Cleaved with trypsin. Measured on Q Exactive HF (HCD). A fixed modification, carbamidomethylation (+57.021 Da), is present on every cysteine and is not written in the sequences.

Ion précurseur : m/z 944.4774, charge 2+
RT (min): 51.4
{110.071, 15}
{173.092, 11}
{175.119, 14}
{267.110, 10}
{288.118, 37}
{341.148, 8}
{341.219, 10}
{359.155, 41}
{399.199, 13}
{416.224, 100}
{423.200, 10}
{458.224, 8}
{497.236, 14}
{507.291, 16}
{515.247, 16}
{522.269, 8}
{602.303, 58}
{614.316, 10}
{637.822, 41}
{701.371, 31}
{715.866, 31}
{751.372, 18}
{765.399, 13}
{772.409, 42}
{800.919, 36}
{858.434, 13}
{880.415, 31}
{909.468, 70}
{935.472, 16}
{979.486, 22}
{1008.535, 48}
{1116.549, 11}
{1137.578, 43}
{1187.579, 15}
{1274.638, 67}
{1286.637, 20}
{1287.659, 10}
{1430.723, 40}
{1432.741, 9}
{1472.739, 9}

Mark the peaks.
y1 (175.119); y4 (416.224); y5 (602.303); y6 (701.371); y7 (772.409); y8 (909.468); y9 (1008.535); y10 (1137.578); y11 (1274.638); y11(2+) (637.822); y13 (1430.723); y13(2+) (715.866); y14(2+) (765.399); y15(2+) (800.919); y16(2+) (858.434); b2 (173.092); b3 (288.118); b4 (359.155); b5 (458.224); b6 (515.247); b7 (614.316); b8 (751.372); b9 (880.415); b10 (979.486); b11 (1116.549); b12 (1187.579); b13 (1286.637); y4-NH3 (399.199); b4-H2O (341.148); b6-H2O (497.236); p-H2O(2+) (935.472); int. HE (267.110); int. GVHE (423.200); H immonium (110.071)

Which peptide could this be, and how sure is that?
TADAVGVHEVHAVWPGSR, probability 99%

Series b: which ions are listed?
b2, b3, b4, b5, b6, b7, b8, b9, b10, b11, b12 and b13.

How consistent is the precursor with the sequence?
Calculation gives m/z 944.4766, hence an error of +0.8 ppm.